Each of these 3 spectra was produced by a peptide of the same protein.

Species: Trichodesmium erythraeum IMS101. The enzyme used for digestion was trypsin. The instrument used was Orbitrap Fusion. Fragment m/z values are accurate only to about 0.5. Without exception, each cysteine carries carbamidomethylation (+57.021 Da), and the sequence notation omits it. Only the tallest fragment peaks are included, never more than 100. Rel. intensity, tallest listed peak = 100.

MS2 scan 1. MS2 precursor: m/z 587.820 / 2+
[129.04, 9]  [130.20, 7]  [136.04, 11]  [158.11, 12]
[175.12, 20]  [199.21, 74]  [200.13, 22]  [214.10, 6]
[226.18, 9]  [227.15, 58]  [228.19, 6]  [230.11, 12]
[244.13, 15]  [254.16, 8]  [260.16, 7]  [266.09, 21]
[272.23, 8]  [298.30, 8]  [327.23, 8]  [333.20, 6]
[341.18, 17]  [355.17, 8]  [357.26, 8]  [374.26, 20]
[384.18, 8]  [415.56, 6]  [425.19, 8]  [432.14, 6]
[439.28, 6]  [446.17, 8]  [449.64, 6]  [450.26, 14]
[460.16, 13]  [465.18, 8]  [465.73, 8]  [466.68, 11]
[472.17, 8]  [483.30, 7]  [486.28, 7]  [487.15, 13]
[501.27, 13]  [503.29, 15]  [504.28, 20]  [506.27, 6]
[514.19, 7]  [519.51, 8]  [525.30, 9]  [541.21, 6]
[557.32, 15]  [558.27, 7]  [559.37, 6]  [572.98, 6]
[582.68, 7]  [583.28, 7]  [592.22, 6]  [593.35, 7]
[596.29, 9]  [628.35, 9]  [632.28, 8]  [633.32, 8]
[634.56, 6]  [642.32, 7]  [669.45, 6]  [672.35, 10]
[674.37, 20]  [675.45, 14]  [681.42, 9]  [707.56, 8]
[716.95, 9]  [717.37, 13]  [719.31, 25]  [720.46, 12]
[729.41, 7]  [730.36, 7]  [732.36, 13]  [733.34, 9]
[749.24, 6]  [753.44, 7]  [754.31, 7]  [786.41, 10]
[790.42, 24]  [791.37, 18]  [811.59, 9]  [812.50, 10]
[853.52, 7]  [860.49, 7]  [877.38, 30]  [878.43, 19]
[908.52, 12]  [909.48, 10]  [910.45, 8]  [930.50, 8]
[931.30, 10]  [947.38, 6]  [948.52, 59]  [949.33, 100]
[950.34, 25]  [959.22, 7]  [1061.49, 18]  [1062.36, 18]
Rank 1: LLASASEENLK [secure]
Labelled peaks:
- a2, 199.21
- b2, 227.15
- y2, 260.16
- b3, 298.30
- a4, 357.26
- y3, 374.26
- y4-NH3, 486.28
- y4, 503.29
- b6-H2O, 525.30
- y5, 632.28
- b7, 672.35
- y6, 719.31
- y6 iso1, 720.46
- y7, 790.42
- y8-NH3, 860.49
- y8, 877.38
- y8 iso1, 878.43
- y9, 948.52
- y10, 1061.49

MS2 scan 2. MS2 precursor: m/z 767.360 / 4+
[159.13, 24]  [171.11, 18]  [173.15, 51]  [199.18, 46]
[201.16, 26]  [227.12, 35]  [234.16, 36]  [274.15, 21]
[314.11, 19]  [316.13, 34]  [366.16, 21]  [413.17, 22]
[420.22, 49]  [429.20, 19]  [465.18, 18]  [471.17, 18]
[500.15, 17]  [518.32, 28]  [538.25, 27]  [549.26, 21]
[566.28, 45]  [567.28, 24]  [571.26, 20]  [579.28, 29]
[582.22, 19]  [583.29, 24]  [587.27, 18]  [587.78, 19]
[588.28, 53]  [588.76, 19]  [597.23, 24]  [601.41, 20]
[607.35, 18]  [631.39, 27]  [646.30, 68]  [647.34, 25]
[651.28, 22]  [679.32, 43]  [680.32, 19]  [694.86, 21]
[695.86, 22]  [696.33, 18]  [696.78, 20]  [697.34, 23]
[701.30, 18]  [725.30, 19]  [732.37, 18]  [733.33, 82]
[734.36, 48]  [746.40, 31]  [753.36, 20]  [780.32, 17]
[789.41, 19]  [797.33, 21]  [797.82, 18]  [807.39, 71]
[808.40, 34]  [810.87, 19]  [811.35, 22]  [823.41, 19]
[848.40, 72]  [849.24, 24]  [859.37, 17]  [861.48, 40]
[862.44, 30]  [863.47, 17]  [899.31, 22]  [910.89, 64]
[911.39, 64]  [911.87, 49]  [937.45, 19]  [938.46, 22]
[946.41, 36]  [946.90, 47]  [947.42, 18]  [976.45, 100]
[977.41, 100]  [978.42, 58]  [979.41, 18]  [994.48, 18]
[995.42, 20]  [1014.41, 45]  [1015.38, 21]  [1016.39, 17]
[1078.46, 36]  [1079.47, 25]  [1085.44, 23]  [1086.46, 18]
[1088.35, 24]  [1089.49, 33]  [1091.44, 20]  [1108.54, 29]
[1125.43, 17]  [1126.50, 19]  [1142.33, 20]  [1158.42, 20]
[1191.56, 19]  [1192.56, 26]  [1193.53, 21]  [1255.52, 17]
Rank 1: TVDIHLQPESMHFGLDAPTEDSPEWSK [secure]
Labelled peaks:
- immonium W, 159.13
- a2, 173.15
- b2, 201.16
- y2, 234.16
- b3, 316.13
- y3, 420.22
- b4, 429.20
- a5, 538.25
- y4, 549.26
- b5, 566.28
- y10++, 588.28
- y5, 646.30
- y5 iso1, 647.34
- b6, 679.32
- b6 iso1, 680.32
- b12++, 694.86
- y6, 733.33
- y6 iso1, 734.36
- b7-H2O, 789.41
- b7, 807.39
- b7 iso1, 808.40
- y7, 848.40
- y7 iso1, 849.24
- b16++, 910.89
- b17-H2O++, 937.45
- b17++, 946.90
- y8, 977.41
- y8 iso1, 978.42
- b18++, 995.42
- y9, 1078.46
- y9 iso1, 1079.47

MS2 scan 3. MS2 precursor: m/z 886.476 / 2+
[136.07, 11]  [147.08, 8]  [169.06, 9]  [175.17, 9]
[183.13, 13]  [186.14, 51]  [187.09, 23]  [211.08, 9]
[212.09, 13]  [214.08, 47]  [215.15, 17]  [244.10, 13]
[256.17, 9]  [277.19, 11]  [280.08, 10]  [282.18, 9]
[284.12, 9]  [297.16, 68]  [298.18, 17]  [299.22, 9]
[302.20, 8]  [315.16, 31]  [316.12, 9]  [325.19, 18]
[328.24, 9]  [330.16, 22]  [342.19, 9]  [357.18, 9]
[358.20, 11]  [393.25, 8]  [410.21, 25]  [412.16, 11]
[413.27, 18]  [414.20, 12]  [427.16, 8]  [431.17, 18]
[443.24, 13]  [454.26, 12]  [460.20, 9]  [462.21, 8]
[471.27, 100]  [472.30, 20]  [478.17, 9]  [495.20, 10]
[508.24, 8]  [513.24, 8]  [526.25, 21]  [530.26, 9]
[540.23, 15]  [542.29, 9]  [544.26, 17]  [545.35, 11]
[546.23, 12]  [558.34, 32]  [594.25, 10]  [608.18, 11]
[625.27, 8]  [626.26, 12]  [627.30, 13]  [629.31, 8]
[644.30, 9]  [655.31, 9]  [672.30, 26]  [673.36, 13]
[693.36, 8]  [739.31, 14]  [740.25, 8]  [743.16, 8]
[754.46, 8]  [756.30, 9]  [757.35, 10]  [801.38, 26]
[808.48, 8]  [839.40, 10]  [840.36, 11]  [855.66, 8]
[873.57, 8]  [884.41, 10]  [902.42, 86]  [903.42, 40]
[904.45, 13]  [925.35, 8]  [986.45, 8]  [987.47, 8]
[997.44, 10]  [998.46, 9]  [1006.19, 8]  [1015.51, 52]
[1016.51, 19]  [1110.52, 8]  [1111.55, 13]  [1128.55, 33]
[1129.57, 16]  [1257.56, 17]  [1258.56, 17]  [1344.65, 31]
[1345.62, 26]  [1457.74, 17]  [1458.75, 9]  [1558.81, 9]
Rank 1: NVTLSELITENSPNIK [secure]
Labelled peaks:
- y1, 147.08
- a2, 186.14
- b2, 214.08
- b3-H2O, 297.16
- b3, 315.16
- y3-NH3, 357.18
- b4-H2O, 410.21
- y4-NH3, 454.26
- y4, 471.27
- y4 iso1, 472.30
- y9++, 508.24
- y5-H2O, 540.23
- y5, 558.34
- b6-H2O, 626.26
- b6-NH3, 627.30
- y11++, 629.31
- b6, 644.30
- y6-NH3, 655.31
- y6, 672.30
- y6 iso1, 673.36
- b7-H2O, 739.31
- b7, 757.35
- y7, 801.38
- y8-H2O, 884.41
- y8, 902.42
- y8 iso1, 903.42
- y9, 1015.51
- y9 iso1, 1016.51
- y10-H2O, 1110.52
- y10-NH3, 1111.55
- y10, 1128.55
- y10 iso1, 1129.57
- y11, 1257.56
- y12, 1344.65
- y12 iso1, 1345.62
- y13, 1457.74
- y13 iso1, 1458.75
- y14, 1558.81

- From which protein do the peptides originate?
  Uncharacterized protein (Tery_1090, Q116W8).

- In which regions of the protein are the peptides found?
  NVTLSELITENSPNIK (133-148), LLASASEENLK (194-204), TVDIHLQPESMHFGLDAPTEDSPEWSK (560-586).

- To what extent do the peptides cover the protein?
  Of 657 residues, they cover 54 (8%).